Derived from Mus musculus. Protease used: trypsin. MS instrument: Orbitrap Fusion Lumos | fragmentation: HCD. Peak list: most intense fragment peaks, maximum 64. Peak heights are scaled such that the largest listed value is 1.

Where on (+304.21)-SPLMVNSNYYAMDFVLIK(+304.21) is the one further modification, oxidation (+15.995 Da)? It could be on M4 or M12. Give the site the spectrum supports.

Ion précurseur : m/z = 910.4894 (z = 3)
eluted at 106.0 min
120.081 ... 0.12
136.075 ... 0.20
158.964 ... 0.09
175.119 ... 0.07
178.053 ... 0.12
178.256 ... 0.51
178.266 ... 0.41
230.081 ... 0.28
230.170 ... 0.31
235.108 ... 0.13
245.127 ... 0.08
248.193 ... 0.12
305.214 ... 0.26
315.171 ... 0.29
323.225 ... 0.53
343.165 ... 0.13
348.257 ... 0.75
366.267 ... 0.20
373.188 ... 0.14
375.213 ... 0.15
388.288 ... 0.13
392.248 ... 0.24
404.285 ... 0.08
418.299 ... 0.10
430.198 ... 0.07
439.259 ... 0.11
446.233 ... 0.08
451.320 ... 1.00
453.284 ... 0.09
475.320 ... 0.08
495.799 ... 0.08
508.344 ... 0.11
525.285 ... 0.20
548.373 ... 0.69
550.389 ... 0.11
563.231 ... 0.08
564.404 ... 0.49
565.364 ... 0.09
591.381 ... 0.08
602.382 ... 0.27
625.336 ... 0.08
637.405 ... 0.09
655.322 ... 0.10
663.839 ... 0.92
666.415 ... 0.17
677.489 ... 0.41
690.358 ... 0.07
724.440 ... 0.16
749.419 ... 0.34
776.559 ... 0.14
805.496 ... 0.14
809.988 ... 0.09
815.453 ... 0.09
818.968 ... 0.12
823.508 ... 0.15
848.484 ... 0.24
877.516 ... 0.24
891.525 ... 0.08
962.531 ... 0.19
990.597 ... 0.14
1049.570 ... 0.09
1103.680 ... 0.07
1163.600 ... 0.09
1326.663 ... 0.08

The site of modification is M4; the peptide is (+304.21)-SPLM(+15.99)VNSNYYAMDFVLIK(+304.21). On the basis of b4 at 749.419, b5 at 848.484 and b6 at 962.531, the site that fits is M4, not M12.

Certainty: 99%
Peak labels:
120.081 Imm-F
136.075 Imm-Y
305.214 cleaved tag
392.248 b1
451.320 y1
564.404 y2
602.382 b3
677.489 y3
749.419 b4
776.559 y4
848.484 b5
962.531 b6
1049.570 b7
1163.600 b8
1326.663 b9
Likely co-fragmented peptide: (+304.21)-LTFPGGLLIGC(+57.02)SPGFM(+15.99)NVPK(+304.21), 3+, precursor 910.51. Ions: y2 548.373, b3 666.415, b6 877.516, b7 990.597, b8 1103.680